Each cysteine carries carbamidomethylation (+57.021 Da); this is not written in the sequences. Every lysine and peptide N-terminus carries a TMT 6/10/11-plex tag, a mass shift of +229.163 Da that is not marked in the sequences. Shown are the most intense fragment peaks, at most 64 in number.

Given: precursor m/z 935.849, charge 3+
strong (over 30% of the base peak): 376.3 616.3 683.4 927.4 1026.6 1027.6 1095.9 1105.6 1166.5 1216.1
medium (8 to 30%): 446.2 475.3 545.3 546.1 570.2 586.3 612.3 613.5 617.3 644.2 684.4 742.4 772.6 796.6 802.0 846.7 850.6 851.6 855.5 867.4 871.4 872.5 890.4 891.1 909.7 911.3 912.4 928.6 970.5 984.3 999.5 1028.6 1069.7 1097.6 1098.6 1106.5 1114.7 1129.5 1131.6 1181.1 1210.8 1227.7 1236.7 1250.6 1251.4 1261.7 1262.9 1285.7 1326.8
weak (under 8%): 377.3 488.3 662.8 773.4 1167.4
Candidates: {"TDVAPVDVPLTEELADDLAHVK": "confident, 99%"}
Modifications: only the fixed ones; Formula: C119[13C]8H207N27[15N]2O41; Calculated mass: 2804.5213 Da; Intensity explained: 56%; Bond coverage: 12 of 21; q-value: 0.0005; From protein: Ribosome biogenesis protein NOP53 (PAPYR_3600, A0ABQ8UM05); Position in protein: 475-496; Taxon: Paratrimastix pyriformis; Order taken from the database: T1-D2, P5-D7, V8-L10, T11-E13, L14-D16
Fragment matches:
y1	376.3
y2	475.3
y3	612.3
y4	683.4
y5	796.6
y6	911.3
y9	1210.8
y18++	1095.9
y19++	1131.6
y20++	1181.1
b2	446.2
b3	545.3
b4	616.3
b7	927.4
b10	1236.7
b20++	1166.5
b21++	1216.1
b9-H2O	1105.6
y14++ or b15++	890.4
y7 or b8	1026.6
y8 or b19++	1097.6
y1 13C	377.3
b3 13C	546.1
y3 13C	613.5
b4 13C	617.3
y4 13C	684.4
b9-H2O 13C	1106.5

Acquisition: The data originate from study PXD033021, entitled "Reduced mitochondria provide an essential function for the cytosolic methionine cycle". The sample under study is from Paratrimastix pyriformis. Recorded for this sample: material: cells; tmt channels: differential centrifugation subcellular fractions (LOPIT). The sample was digested using trypsin. Setup: Orbitrap Fusion, CID. Low-resolution MS/MS; allow 0.5 m/z on fragment masses.